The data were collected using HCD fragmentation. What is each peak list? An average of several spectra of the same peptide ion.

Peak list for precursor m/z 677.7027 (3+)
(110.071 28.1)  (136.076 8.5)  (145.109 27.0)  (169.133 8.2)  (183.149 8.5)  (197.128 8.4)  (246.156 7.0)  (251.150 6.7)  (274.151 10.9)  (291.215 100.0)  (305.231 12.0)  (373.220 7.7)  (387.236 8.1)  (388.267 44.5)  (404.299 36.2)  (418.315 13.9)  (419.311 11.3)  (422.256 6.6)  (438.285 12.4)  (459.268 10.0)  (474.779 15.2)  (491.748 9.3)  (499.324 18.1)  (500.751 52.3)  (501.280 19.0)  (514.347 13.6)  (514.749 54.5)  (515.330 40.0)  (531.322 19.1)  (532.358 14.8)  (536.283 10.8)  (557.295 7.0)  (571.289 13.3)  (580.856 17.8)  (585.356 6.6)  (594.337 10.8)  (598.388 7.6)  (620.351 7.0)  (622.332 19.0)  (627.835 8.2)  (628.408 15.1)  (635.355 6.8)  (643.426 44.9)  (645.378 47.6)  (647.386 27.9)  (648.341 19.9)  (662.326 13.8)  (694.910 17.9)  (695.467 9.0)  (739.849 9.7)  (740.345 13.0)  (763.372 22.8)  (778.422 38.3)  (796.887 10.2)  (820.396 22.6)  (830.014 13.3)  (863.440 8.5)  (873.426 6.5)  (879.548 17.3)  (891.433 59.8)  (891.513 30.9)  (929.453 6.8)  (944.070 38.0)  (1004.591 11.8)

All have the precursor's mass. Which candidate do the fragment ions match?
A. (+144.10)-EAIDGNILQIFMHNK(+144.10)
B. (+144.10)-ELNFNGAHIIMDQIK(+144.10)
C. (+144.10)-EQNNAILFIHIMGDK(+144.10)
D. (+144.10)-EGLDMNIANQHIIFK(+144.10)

B fits best. b and y ions matched in the spectrum: 3 for A, 12 for B, 2 for C and 3 for D.

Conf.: firm, 99%
Peak assignments: 291.215: y1; 404.299: y2; 532.358: y3; 647.386: y4; 778.422: y5; 891.513: y6; 1004.591: y7; 635.355: y10 2+; 274.151: b1; 387.236: b2; 501.280: b3; 648.341: b4; 514.347: y3-H2O; 515.330: y3-NH3; 873.426: b7-NH3; 246.156: a1; 620.351: a4; 110.071: H immonium; 145.109: cleaved tag